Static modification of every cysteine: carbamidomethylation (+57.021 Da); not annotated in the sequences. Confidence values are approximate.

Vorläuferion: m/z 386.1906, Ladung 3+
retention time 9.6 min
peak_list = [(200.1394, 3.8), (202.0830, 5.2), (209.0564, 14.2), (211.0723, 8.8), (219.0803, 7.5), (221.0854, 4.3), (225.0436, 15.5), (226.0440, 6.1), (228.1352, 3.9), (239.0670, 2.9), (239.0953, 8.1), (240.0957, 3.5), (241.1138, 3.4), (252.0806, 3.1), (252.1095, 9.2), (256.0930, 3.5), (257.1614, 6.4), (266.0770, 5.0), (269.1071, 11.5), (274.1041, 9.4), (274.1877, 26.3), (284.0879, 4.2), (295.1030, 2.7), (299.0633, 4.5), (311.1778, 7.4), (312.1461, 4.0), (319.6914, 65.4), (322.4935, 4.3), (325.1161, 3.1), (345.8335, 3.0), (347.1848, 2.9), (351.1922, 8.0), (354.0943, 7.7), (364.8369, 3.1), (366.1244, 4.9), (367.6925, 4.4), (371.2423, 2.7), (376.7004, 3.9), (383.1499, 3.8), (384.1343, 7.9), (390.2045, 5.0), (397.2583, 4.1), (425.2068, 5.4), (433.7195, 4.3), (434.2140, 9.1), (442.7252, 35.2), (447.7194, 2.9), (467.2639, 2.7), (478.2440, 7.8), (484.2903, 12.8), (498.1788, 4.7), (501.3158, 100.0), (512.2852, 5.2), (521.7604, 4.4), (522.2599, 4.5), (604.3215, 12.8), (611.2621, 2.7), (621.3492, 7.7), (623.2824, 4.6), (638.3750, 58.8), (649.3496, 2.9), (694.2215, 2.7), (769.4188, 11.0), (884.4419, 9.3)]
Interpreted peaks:
274.1877  y2 +VR
501.3158  y4 +NL
638.3750  y5 +H
319.6914  y5++
769.4188  y6 +M
884.4419  y7 +D
442.7252  y7++
478.2440  y8++ +A
521.7604  y9++ +S
202.0830  b2 +NS
257.1614  y2-NH3
484.2903  y4-NH3
621.3492  y5-NH3
311.1778  y5-NH3++
376.7004  y6-NH3++
433.7195  y7-H2O++
434.2140  y7-NH3++
256.0930  b3-NH3
200.1394  NL-CO internal
228.1352  NL internal
241.1138  MH-CO internal
252.1095  HN internal
269.1071  MH internal
274.1041  SAD internal
383.1499  MHN internal
384.1343  DMH internal
498.1788  DMHN internal
522.2599  y9++ iso1
ID: NSADMHNLVR
Conf.: 99%
Mods: none
Chemical formula: C46H77N17O16S
Calculated monoisotopic mass: 1155.5455 Da
Intensity explained: 70%
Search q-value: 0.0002
From protein: Basic juvenile hormone-suppressible protein 2-like (LOC113516016, A0A6J1WMG8)

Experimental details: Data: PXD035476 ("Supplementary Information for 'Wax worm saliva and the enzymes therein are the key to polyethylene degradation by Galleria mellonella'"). organism=Galleria mellonella. The sample: material: saliva; time: larva; medium: beeswax. Proteins were subjected to digestion with trypsin. The measurements were made on Q Exactive HF.